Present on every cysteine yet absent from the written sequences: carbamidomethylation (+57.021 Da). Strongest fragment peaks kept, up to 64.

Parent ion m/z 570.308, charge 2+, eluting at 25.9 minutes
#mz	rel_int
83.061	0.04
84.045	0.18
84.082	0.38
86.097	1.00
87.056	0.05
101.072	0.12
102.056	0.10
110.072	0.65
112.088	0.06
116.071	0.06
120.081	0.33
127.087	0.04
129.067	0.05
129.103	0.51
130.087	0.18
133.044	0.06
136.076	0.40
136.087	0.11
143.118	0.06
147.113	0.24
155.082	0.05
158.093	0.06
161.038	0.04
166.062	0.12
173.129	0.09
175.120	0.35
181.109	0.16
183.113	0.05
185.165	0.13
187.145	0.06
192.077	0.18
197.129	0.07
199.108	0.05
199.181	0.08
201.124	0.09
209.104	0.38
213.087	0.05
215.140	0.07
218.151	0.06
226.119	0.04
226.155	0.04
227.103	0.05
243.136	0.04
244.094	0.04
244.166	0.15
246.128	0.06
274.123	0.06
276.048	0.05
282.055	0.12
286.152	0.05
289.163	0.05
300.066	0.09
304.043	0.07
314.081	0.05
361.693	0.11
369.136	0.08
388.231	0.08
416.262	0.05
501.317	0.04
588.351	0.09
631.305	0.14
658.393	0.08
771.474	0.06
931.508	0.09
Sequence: AHCILEIQR [secure, 99%]
Modifications: only the fixed ones
Elemental formula: C48H82N16O14S
Bond coverage: 5 of 8
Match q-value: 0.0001
Protein match: Albumin (ALB, Q6WDN9)
Taxon: Cavia porcellus
Order taken from the database: A1-H2, L5-E6, I7-Q8
Peak annotations: 84.045: imm E-18; 86.097: imm L/I; 101.072: imm Q; 102.056: imm E; 110.072: imm H; 112.088: imm R-17; 133.044: imm C(cam); 158.093: y1-17; 175.120: y1; 181.109: a2; 209.104: b2; 286.152: y2-17; 369.136: b3; 416.262: y3; 658.393: y5; 771.474: y6; 931.508: y7

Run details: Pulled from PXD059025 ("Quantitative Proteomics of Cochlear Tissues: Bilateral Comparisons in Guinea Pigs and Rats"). Organisms in this study: Rattus norvegicus and Cavia porcellus. The sample: run type: fraction series; material: cochlea (whole tissue); health: healthy; extract: SDS-PAGE in-gel trypsin digest; fraction: gel slice 4. Digest: trypsin. Fragmentation by HCD; spectra measured on Q Exactive.